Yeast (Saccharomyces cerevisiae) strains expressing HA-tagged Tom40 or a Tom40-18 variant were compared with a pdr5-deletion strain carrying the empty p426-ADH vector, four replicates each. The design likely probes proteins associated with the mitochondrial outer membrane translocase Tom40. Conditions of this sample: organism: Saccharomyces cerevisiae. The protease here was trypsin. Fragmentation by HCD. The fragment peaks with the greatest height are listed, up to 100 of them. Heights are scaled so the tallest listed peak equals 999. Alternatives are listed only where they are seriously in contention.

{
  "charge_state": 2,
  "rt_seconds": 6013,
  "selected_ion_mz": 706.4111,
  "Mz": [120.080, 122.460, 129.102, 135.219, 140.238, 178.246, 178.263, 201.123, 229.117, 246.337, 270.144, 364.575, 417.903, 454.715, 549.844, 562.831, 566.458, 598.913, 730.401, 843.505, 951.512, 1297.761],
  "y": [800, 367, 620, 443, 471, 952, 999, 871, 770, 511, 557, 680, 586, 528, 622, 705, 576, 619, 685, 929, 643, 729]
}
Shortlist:
* LSSPALLQEVLNK | highly likely
Mods: none; Molecular formula: C63H110N16O20; Monoisotopic mass: 1410.8082 Da; Precursor mass error: -0.4 ppm; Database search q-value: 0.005; Precursor neutral mass: 1410.808 Da; Residues the ladder does not order: L1-S2, P4-L6, Q8-K13
Fragment annotation:
y6: 730.401
y7: 843.505
y10++: 562.831
b2: 201.123
y1-H2O: 129.102
b3-H2O: 270.144